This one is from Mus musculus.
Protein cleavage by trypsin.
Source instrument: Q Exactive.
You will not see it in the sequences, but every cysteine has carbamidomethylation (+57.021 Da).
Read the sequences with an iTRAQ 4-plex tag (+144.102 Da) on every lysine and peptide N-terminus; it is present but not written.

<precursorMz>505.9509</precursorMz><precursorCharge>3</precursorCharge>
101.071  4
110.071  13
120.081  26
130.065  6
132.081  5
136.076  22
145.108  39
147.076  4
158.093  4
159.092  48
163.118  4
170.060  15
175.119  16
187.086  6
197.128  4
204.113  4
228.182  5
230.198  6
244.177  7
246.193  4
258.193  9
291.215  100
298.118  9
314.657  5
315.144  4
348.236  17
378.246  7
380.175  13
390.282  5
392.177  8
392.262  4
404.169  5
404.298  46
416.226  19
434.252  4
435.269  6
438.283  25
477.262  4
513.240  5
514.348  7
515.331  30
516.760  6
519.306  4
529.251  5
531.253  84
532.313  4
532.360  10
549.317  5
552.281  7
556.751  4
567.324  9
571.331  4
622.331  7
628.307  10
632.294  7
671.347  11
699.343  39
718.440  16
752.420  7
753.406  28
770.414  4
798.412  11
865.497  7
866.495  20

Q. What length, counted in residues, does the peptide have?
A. Residues: 11.

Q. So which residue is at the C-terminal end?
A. The residue is lysine (K).

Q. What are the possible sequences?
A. VGDDPAVWQLK
Conf.: 99%

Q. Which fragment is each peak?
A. y1 = 291.215, y2 = 404.298, y3 = 532.360, y4 = 718.440, b1 = 244.177, b3 = 416.226, b4 = 531.253, b5 = 628.307, b6 = 699.343, b7 = 798.412, y3-H2O = 514.348, y3-NH3 = 515.331, b4-H2O = 513.240, a6 = 671.347, a7 = 770.414, internal WQ = 315.144, immonium Q = 101.071, immonium W = 159.092, cleaved tag = 145.108

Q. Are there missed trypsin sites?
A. No missed cleavages.

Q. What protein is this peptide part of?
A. Talin-1 (Tln1, P26039), residues 2105 to 2115.